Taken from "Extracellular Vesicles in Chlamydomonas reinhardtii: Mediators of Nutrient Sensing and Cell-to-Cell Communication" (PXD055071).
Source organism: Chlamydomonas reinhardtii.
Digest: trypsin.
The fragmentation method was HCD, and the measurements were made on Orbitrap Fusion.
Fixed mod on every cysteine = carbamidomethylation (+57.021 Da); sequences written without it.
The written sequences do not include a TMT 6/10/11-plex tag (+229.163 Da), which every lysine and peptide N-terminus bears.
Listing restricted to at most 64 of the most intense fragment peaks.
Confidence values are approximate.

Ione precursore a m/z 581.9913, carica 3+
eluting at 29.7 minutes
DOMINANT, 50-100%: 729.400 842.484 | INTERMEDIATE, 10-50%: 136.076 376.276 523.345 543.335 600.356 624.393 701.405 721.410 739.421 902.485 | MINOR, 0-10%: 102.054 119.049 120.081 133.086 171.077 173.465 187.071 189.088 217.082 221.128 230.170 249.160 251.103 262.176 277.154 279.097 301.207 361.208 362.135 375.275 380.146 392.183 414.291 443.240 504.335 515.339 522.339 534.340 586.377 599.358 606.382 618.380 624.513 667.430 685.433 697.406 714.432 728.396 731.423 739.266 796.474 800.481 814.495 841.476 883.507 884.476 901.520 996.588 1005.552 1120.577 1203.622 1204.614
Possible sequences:
* ALEGEIYDTFK - high
Modified residues: only the fixed ones
Molecular formula: C75[13C]8H128N14[15N]2O24
Precursor error: +1.4 ppm
Intensity explained: 85%
Cleavages seen: 10 of 10
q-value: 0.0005
Source protein: Protein disulfide-isomerase (PDI, O48949)
Position in protein: 186-196
Fragment annotation:
729.400  b5
842.484  b6
376.276  y1
523.345  y2
136.076  Imm-Y
739.421  y4
624.393  y3
902.485  y5
600.356  b4
701.405  a5
543.335  b3
721.410  y4-H2O
884.476  y5-H2O
230.170  whole tag
1120.577  b8
279.097  YD internal
120.081  Imm-F
1005.552  b7
414.291  b2
361.208  y4-H2O 2+
187.071  EG internal
515.339  a3
380.146  YDT internal
262.176  y2 2+
301.207  b1
217.082  DT internal
102.054  Imm-E
362.135  YDT-H2O internal
392.183  IYD internal
249.160  IY-CO internal
189.088  DT-CO internal
606.382  y3-H2O
1203.622  b9-H2O
251.103  YD-CO internal
277.154  IY internal